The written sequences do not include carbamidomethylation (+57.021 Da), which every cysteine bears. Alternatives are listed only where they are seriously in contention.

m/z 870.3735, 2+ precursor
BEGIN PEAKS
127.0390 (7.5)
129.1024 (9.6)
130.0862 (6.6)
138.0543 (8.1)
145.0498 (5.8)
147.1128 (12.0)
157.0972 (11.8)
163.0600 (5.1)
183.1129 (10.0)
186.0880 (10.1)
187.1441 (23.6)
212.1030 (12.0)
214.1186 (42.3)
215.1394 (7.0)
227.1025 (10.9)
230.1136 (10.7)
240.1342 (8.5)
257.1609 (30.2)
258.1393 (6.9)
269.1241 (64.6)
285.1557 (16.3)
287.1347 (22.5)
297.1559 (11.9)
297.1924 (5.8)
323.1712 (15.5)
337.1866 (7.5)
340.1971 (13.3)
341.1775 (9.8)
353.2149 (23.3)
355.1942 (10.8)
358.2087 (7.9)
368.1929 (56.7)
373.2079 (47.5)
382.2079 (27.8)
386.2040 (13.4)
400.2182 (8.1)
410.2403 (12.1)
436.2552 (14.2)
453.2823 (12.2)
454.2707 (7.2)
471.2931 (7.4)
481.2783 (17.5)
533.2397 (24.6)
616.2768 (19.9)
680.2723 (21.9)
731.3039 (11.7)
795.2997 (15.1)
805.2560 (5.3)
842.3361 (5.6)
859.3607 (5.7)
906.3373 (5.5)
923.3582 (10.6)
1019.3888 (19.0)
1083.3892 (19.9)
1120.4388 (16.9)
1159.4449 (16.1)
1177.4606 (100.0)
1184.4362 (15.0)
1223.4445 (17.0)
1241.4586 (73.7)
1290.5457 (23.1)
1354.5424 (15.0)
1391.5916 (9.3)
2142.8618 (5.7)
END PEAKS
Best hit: VGGATIGTCQDM[+15.9949]CPEK
Estimated probability: 99%
Modified residues: oxidation on M12; Formula: C68H114N20O27S3; Mass error: +0.0 ppm; Bonds covered: 13 of 15; Neutral mass: 1738.732 Da
Peak annotations: 147.1128 (y1) | 373.2079 (y3) | 533.2397 (y4) | 680.2723 (y5) | 795.2997 (y6) | 923.3582 (y7) | 1083.3892 (y8) | 1184.4362 (y9) | 1241.4586 (y10) | 1354.5424 (y11) | 157.0972 (b2) | 214.1186 (b3) | 285.1557 (b4) | 386.2040 (b5) | 130.0862 (y1-NH3) | 355.1942 (y3-H2O) | 616.2768 (y5-CH4SO) | 731.3039 (y6-CH4SO) | 859.3607 (y7-CH4SO) | 906.3373 (y7-NH3) | 1019.3888 (y8-CH4SO) | 1120.4388 (y9-CH4SO) | 1177.4606 (y10-CH4SO) | 1223.4445 (y10-H2O) | 1290.5457 (y11-CH4SO) | 1391.5916 (y12-CH4SO) | 368.1929 (b5-H2O) | 481.2783 (b6-H2O) | 129.1024 (a2) | 257.1609 (a4) | 358.2087 (a5) | 186.0880 (internal GGA) | 187.1441 (internal TI-CO) | 212.1030 (internal GAT-H2O) | 215.1394 (internal TI) | 227.1025 (internal PE) | 230.1136 (internal GAT) | 287.1347 (internal GGAT)

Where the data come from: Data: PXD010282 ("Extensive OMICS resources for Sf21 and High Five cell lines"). Species listed for the study: Spodoptera frugiperda and Trichoplusia ni. Sample conditions: strain: Sf21; material: cells; extract: tryptic peptides, high pH reversed-phase prefractionated; method: MaxQuant Andromeda peak list, HCD FTMS. Proteolysis was carried out with trypsin. Note that fragments of known charge are reported as if singly charged.